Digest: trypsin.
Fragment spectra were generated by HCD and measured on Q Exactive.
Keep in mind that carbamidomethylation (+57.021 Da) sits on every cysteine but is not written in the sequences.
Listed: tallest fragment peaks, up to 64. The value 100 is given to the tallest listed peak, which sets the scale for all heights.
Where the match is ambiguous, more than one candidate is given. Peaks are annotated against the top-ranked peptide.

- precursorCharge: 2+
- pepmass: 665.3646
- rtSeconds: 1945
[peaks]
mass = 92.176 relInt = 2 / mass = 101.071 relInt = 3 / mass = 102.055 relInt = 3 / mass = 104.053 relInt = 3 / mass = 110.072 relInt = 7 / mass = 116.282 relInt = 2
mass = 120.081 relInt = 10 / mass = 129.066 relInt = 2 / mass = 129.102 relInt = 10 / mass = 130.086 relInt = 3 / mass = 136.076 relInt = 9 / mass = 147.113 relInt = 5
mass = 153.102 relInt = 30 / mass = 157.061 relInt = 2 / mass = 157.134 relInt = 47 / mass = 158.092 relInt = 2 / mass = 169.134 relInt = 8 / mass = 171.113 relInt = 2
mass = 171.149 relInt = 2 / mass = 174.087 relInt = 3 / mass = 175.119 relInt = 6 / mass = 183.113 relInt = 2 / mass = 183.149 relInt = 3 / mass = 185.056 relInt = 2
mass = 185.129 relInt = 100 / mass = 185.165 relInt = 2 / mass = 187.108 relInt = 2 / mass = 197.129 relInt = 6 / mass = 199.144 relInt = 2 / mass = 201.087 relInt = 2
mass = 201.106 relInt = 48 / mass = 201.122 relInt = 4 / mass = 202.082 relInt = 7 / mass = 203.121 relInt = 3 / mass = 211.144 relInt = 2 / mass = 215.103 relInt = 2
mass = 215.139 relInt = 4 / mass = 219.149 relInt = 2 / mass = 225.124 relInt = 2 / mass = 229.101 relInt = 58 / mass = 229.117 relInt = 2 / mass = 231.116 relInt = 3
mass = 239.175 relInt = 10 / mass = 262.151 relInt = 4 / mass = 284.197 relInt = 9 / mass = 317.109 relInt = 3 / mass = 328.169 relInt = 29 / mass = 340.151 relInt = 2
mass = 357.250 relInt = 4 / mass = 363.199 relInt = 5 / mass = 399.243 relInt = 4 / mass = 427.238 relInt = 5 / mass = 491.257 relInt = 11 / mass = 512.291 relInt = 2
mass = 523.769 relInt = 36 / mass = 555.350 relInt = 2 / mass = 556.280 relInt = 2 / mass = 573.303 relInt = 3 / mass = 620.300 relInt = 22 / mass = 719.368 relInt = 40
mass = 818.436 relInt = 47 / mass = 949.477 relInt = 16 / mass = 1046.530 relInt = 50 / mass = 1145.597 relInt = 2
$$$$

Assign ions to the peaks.
175.12 → y1
262.15 → y2
363.20 → y3
491.26 → y4
620.30 → y5
719.37 → y6
818.44 → y7
949.48 → y8
1046.53 → y9
523.77 → y9(2+)
1145.60 → y10
573.30 → y10(2+)
185.13 → b2
284.20 → b3
512.29 → b5
158.09 → y1-NH3
157.13 → a2
169.13 → int VP-CO
171.15 → int VV-CO
197.13 → int VP
199.14 → int VV
201.11 → int PM-CO
201.12 → int VE-CO
203.12 → int MV-CO
229.10 → int PM
229.12 → int VE
231.12 → int MV
328.17 → int VPM
427.24 → int VPMV
556.28 → int PMVVE
101.07 → immonium Q
102.06 → immonium E
104.05 → immonium M

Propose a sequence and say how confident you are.
1. ALVPMVVEQTSR (0.99)

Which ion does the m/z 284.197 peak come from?
Ion: b3. m/z: 284.197. Corresponds to the first 3 residues (ALV), charge 1+.

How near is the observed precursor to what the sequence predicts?
theoretical_mz=665.3634; error=+1.8 ppm.

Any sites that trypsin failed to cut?
No missed cleavages.